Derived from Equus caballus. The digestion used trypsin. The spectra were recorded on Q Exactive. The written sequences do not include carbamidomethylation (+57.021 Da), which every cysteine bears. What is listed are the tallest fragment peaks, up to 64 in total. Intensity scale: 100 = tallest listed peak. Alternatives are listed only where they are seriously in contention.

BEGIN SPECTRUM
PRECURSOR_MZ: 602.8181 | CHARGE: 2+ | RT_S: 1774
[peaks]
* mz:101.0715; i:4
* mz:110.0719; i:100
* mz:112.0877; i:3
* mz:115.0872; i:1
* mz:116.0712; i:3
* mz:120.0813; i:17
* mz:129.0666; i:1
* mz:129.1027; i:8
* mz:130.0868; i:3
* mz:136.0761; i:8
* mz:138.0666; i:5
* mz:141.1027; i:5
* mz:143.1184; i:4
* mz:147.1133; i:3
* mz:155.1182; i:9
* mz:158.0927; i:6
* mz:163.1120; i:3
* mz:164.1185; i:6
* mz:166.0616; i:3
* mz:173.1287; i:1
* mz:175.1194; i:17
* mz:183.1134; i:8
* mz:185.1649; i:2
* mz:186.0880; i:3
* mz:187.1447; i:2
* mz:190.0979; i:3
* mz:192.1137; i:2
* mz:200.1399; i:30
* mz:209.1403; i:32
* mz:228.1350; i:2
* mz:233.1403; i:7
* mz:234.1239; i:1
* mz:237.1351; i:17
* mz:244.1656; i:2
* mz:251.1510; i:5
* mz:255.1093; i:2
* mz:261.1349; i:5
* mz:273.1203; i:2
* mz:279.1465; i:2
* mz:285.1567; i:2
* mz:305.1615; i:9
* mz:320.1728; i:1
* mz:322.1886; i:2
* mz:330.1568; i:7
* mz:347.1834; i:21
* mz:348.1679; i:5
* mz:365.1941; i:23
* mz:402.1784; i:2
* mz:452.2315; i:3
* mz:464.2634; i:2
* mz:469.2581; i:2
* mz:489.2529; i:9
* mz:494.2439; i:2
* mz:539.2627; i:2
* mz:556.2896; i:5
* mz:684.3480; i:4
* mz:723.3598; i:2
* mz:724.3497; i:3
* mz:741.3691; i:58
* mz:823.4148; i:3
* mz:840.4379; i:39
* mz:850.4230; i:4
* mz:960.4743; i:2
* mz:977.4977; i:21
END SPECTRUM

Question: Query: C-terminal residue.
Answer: That is arginine (R).

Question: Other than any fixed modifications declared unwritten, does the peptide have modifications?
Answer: None to report.

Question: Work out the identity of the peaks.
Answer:
175.1194  y1
322.1886  y2
469.2581  y3
556.2896  y4
684.3480  y5
741.3691  y6
840.4379  y7
977.4977  y8
489.2529  y8++
228.1350  b2
365.1941  b3
464.2634  b4
158.0927  y1-NH3
305.1615  y2-NH3
452.2315  y3-NH3
539.2627  y4-NH3
723.3598  y6-H2O
724.3497  y6-NH3
823.4148  y7-NH3
960.4743  y8-NH3
347.1834  b3-H2O
348.1679  b3-NH3
200.1399  a2
186.0880  internal GQ
209.1403  internal HV-CO
237.1351  internal HV
251.1510  internal IH
255.1093  internal GQS-H2O
273.1203  internal GQS
285.1567  internal VGQ
101.0715  imm(Q)
110.0719  imm(H)
112.0877  imm(R-NH3)
120.0813  imm(F)

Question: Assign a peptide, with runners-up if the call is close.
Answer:
1. NIHVGQSFFR (very strong)

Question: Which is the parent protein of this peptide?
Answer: Inter-alpha-trypsin inhibitor heavy chain 4 (ITIH4, A0A3Q2H3F6), residues 693 to 702.